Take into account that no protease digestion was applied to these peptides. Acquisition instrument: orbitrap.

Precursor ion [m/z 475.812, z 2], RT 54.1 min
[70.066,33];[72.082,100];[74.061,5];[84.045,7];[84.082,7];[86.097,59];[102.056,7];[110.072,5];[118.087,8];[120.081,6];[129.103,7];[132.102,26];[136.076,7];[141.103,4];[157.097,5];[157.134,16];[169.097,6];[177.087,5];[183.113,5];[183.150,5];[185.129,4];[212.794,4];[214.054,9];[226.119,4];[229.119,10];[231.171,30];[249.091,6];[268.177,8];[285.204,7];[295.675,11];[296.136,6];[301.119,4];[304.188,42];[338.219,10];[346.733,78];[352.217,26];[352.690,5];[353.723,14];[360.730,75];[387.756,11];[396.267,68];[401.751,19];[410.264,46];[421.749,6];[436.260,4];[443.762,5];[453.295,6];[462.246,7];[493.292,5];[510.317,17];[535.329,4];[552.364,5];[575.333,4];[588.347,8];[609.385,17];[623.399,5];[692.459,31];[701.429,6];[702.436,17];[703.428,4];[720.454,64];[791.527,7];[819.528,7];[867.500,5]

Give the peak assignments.
- 70.066: imm(P)
- 72.082: imm(V)
- 84.082: imm(K-NH3)
- 86.097: imm(L/I)
- 132.102: y1
- 141.103: internal-PA-CO
- 169.097: internal-PA
- 226.119: internal-PAG
- 231.171: y2
- 268.177: b2-NH3
- 285.204: b2
- 295.675: b6-NH3++
- 304.188: b6++
- 352.217: b7-NH3++
- 360.730: b7++
- 401.751: b8-NH3++
- 410.264: b8++
- 436.260: internal-PAGPL
- 453.295: b4
- 493.292: b5-NH3
- 510.317: b5
- 535.329: internal-PAGPLV
- 692.459: a7
- 703.428: b7-NH3
- 720.454: b7
- 791.527: a8
- 819.528: b8

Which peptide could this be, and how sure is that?
- KRPAGPLVL - near certain, 99%

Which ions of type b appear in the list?
b2, b4, b5, b6, b7 and b8.

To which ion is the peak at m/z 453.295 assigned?
The ion b4 gives the peak at m/z 453.295; it corresponds to the first 4 residues (KRPA), charge 1+.

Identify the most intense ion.
Assignment for m/z 72.082: imm(V), i.e. the immonium ion of valine.